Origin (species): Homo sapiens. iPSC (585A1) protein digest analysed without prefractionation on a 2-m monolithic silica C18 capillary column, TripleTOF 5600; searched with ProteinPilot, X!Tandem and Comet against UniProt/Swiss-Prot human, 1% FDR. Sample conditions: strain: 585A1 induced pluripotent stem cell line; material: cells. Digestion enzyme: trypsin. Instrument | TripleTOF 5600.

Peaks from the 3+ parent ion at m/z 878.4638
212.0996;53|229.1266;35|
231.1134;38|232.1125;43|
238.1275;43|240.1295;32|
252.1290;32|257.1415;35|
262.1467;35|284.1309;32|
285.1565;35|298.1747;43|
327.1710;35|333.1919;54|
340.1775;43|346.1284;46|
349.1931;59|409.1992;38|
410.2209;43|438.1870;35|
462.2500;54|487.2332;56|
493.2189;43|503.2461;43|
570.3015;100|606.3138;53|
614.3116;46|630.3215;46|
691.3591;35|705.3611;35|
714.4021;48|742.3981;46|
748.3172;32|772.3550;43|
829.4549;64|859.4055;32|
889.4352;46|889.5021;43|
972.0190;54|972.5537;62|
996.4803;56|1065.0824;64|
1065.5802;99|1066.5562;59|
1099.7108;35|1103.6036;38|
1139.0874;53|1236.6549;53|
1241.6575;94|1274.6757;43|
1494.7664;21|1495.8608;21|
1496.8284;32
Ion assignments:
* 333.1919 = y2 +WK
* 493.2189 = y3 +C(cam)
* 606.3138 = y4 +L
* 1274.6757 = y11
* 829.4549 = y14++ +NRL
* 972.0190 = y17++ +SVV
* 1065.0824 = y18++ +W
* 487.2332 = b5-H2O
* 859.4055 = b8-H2O
* 229.1266 = a3
* 285.1565 = NAV internal
* 1065.5802 = y18++ isotope
Candidate: GAQTFWSVVNRLPLSSNAVLC(cam)WK
How sure: 90%
Lower-ranked matches: none close
Error: +4.2 ppm
Matched intensity: 26%
Bond coverage: 7 of 22
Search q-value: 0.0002
Protein: Huntingtin-interacting protein 1 (HIP1, O00291)
Protein positions: 72-94
Protein's organism: Homo sapiens
Neutral mass: 2632.370 Da
Order not fixed by the main ion series: G1-F5, S7-V9, N10-L12, P13-V19, W22-K23